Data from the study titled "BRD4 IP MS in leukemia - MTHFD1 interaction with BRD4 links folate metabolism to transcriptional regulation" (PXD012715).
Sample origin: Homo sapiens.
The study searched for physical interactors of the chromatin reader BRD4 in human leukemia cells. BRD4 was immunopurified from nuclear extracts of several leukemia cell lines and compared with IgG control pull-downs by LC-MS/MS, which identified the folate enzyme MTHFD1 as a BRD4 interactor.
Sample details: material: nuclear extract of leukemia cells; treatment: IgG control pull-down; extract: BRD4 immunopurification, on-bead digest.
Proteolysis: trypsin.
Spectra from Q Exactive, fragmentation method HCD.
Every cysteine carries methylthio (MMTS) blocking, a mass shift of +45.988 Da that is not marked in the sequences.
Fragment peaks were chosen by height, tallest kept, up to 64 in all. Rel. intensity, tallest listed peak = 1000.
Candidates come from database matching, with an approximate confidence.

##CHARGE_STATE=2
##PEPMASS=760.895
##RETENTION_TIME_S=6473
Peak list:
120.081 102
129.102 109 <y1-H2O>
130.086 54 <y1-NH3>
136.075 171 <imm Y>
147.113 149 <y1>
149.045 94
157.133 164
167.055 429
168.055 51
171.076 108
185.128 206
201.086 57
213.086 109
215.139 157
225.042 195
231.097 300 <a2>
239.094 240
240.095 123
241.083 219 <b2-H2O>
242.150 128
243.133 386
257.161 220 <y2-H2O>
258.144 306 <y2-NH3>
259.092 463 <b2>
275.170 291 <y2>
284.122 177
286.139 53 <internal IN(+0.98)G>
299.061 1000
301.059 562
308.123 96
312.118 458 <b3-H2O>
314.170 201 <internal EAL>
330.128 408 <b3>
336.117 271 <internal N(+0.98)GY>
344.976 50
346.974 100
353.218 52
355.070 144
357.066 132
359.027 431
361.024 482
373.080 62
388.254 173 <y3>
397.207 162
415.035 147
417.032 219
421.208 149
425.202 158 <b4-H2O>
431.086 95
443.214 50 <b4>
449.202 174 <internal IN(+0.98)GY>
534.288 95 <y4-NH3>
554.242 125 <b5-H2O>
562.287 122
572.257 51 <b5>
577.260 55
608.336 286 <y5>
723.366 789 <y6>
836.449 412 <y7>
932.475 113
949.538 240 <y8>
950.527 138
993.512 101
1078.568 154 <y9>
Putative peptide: EEALELIN(+0.98)GYIQK
Confidence: 99%
Cleavages seen: 10 of 12 | Protein match: Peptidyl-prolyl cis-trans isomerase NIMA-interacting 1 (PIN1, Q13526) | Precursor neutral mass: 1519.775 Da | Order not shown by the fragments: G9-Y10